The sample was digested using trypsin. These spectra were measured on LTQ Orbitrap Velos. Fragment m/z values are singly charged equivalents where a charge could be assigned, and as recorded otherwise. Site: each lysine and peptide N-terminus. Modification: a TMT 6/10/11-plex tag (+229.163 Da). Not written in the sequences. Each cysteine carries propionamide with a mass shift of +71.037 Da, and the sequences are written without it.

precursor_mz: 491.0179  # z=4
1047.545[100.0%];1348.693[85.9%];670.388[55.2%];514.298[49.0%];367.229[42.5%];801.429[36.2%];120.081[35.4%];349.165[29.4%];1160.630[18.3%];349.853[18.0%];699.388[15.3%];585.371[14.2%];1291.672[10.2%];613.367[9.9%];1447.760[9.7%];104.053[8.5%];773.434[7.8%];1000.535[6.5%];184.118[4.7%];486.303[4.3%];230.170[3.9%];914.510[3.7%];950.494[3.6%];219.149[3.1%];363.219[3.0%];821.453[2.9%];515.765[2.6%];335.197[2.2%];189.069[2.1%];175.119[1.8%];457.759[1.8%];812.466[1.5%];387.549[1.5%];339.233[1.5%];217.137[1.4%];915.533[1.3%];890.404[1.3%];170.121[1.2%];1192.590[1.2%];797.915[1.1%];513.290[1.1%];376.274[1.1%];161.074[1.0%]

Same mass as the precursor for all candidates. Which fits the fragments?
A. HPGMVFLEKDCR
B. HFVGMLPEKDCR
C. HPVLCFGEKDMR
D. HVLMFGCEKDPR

Answer: B, HFVGMLPEKDCR. Matched fragment ions of the b and y series: 7 for A, 20 for B, 5 for C and 8 for D.

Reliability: high, 99%
Matched peaks: 1047.545 [y6]; 1348.693 [y9]; 670.388 [b4]; 514.298 [b2]; 367.229 [b1]; 801.429 [b5]; 120.081 [imm. F]; 349.165 [y2]; 1160.630 [y7]; 349.853 [y6^3]; 699.388 [PEKD internal]; 585.371 [a3]; 1291.672 [y8]; 613.367 [b3]; 1447.760 [y10]; 104.053 [imm. M]; 773.434 [a5]; 184.118 [b1^2]; 486.303 [a2]; 230.170 [intact tag]; 914.510 [b6]; 950.494 [y5]; 821.453 [y4]; 515.765 [y6-NH3^2]; 189.069 [GM internal]; 175.119 [y1]; 457.759 [b6^2]; 387.549 [y7^3]; 339.233 [a1]; 797.915 [y11^2]; 161.074 [GM-CO internal]